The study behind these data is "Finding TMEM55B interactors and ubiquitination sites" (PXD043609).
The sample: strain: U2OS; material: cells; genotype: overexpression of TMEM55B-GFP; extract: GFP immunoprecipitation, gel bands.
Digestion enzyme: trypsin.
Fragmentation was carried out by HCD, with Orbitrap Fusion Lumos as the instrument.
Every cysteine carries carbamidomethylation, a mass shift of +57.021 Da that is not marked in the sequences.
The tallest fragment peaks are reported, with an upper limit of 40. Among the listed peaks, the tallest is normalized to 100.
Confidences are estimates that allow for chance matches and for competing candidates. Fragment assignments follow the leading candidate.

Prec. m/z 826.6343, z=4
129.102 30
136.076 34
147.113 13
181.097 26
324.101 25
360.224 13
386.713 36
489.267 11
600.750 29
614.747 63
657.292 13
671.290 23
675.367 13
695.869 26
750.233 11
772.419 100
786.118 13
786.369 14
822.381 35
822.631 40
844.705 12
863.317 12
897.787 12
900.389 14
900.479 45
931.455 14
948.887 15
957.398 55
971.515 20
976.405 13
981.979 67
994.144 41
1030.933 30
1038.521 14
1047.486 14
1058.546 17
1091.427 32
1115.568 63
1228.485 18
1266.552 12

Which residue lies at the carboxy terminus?
K, lysine.

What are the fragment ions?
129.102 y(1)-18; 136.076 imm Y; 147.113 y(1); 324.101 b(2); 360.224 y(3); 386.713 y(7)^2; 489.267 y(4); 614.747 b(9)^2; 671.290 b(10)^2; 675.367 y(6); 695.869 y(14)^2; 750.233 b(5); 772.419 y(7); 822.381 prec-17^4; 822.631 prec-17^4 M+1; 844.705 b(22)^3; 863.317 b(6); 897.787 y(25)^3; 900.479 y(9); 931.455 y(18)^2; 948.887 b(15)-17^2; 957.398 b(15)^2; 971.515 y(10); 976.405 b(7); 981.979 y(19)^2; 994.144 y(27)^3; 1030.933 b(16)^2; 1038.521 y(20)^2; 1047.486 y(28)^3; 1058.546 y(11); 1091.427 b(8); 1115.568 y(12); 1228.485 b(9); 1266.552 b(22)^2

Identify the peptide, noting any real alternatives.
YCCEHLLDHITNNQDFKGSAGAPSVENVK
Confidence in the match: confident